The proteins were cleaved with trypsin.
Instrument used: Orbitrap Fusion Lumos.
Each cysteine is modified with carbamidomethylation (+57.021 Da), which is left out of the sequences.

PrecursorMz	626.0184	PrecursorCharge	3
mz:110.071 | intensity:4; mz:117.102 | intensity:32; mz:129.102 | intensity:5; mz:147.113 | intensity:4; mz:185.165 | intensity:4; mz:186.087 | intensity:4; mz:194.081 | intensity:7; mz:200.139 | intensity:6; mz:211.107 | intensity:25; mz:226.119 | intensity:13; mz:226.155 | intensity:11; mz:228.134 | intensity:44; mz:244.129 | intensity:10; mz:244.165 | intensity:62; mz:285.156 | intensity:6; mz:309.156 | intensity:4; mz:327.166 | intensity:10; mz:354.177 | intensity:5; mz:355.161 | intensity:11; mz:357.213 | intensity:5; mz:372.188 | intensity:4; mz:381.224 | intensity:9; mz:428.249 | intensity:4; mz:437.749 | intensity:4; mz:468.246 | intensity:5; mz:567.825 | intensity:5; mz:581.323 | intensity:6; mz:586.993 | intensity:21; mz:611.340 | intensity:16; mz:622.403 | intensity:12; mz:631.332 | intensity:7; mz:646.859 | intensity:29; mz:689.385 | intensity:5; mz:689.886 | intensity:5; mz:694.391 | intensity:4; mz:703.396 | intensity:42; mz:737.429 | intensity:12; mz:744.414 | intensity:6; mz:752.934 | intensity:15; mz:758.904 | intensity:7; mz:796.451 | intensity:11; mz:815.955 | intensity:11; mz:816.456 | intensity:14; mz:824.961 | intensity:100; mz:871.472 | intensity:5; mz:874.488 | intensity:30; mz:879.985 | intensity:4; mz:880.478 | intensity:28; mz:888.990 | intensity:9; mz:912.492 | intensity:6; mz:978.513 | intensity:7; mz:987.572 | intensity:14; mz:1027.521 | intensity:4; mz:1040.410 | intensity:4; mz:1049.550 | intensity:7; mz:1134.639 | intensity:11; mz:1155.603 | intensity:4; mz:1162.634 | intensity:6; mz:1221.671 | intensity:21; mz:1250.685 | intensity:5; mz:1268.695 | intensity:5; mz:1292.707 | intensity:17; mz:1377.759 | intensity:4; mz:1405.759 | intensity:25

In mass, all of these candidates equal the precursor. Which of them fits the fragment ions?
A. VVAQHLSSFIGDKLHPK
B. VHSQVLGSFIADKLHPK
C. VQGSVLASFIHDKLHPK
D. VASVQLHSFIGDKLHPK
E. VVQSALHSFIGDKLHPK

Choose C, VQGSVLASFIHDKLHPK. Matched b and y ions by option: 6 for A, 6 for B, 22 for C, 7 for D and 6 for E.

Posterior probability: 99%
Annotated peaks: y(1) +K at 147.113 | y(2) +P at 244.165 | y(3) +H at 381.224 | y(5) +KL at 622.403 | y(6) +D at 737.429 | y(7) +H at 874.488 | y(7)(2+) at 437.749 | y(8) +I at 987.572 | y(9) +F at 1134.639 | y(9)(2+) at 567.825 | y(10) +S at 1221.671 | y(10)(2+) at 611.340 | y(11) +A at 1292.707 | y(11)(2+) at 646.859 | y(12)(2+) +L at 703.396 | y(13)(2+) +V at 752.934 | y(14)(2+) +S at 796.451 | y(15)(2+) +G at 824.961 | y(16)(2+) +Q at 888.990 | b(2) +VQ at 228.134 | b(3) +G at 285.156 | b(4) +S at 372.188 | y(1)-18 at 129.102 | y(2)-18 at 226.155 | y(12)-18(2+) at 694.391 | y(15)-18(2+) at 815.955 | y(16)-18(2+) at 879.985 | y(16)-17(2+) at 880.478 | b(2)-17 at 211.107 | b(4)-18 at 354.177 | b(4)-17 at 355.161 | b(9)-18 at 871.472 | a(2) at 200.139 | QG internal at 186.087 | DK internal at 244.129 | DKL internal at 357.213 | H immonium at 110.071 | y(15)-18(2+)+i at 816.456